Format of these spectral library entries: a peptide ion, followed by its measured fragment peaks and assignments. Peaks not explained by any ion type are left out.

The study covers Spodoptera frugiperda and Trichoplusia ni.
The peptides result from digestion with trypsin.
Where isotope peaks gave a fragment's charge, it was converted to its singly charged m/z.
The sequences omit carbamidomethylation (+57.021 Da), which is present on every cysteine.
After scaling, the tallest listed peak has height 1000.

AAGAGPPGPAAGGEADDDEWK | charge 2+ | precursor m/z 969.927
(115.087 59) <a2>
(127.087 220) <int(GP-CO)>
(129.102 85) <y1-H2O>
(130.086 90) <y1-NH3>
(143.081 41) <b2>
(147.113 158) <y1>
(155.081 217) <int(GP)>
(159.092 285) <imm. W>
(169.097 44) <int(PA)>
(200.103 144) <b3>
(226.118 107) <int(AGP)>
(252.134 148) <int(GPP)>
(257.124 81) <int(AGAG)>
(283.140 116) <int(GAGP)>
(297.153 66) <int(GPAA)>
(300.167 85) <a5>
(309.154 127) <int(GPPG)>
(323.171 55) <int(AGPP)>
(328.161 75) <b5>
(333.192 286) <y2>
(354.177 65) <int(PAAGG)>
(394.209 54) <int(PGPAA)>
(397.220 65) <a6>
(407.204 85) <b6-H2O>
(420.224 63) <int(PPGPA)>
(425.214 56) <b6>
(444.224 90) <y3-H2O>
(451.230 37) <int(PGPAAG)>
(462.235 56) <y3>
(491.261 52) <int(PPGPAA)>
(561.278 68) <b8-H2O>
(577.260 102) <y4>
(579.288 62) <b8>
(692.287 116) <y5>
(878.354 97) <y7>
(1064.416 82) <y9>
(1121.438 270) <y10>
(1192.474 174) <y11>
(1263.515 54) <y12>
(1360.563 335) <y13>
(1417.584 185) <y14>
(1514.639 606) <y15>
(1611.690 1000) <y16>
(1668.711 93) <y17>
P(correct): 99%

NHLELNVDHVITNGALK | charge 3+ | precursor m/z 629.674
(110.072 1000) <imm. H>
(129.102 801) <y1-H2O>
(130.086 354) <y1-NH3>
(147.113 557) <y1>
(235.084 369) <b2-NH3>
(252.109 482) <b2>
(260.197 148) <y2>
(365.193 120) <b3>
(716.431 245) <y7>
(815.502 117) <y8>
(935.459 133) <b8>
(1072.518 140) <b9>
P(correct): 99%

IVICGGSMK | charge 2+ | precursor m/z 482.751
(129.103 1000) <y1-H2O>
(130.087 249) <y1-NH3>
(147.113 329) <y1>
(185.165 774) <a2>
(213.160 281) <b2>
(278.154 72) <y2>
(362.113 58) <int(CGGS)>
(365.185 87) <y3>
(422.211 100) <y4>
(479.229 221) <y5>
(639.256 343) <y6>
(752.341 403) <y7>
(851.411 80) <y8>
P(correct): 99%

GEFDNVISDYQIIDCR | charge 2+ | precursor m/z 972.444
(120.081 390) <imm. F>
(136.076 170) <imm. Y>
(159.077 81) <a2>
(175.119 173) <y1>
(186.123 85) <int(NV-CO)>
(187.071 135) <b2>
(214.118 71) <int(NV)>
(230.077 128) <int(DN)>
(263.103 81) <int(FD)>
(292.130 46) <int(YQ)>
(329.145 80) <int(DNV)>
(334.140 39) <b3>
(335.149 1000) <y2>
(377.145 127) <int(FDN)>
(450.175 174) <y3>
(476.218 48) <int(FDNV)>
(563.266 124) <y4>
(645.252 117) <b6-NH3>
(662.279 92) <b6>
(676.345 68) <y5>
(804.397 82) <y6>
(967.469 348) <y7>
(1082.495 110) <y8>
(1169.527 688) <y9>
(1282.610 756) <y10>
(1381.684 96) <y11>
P(correct): 99%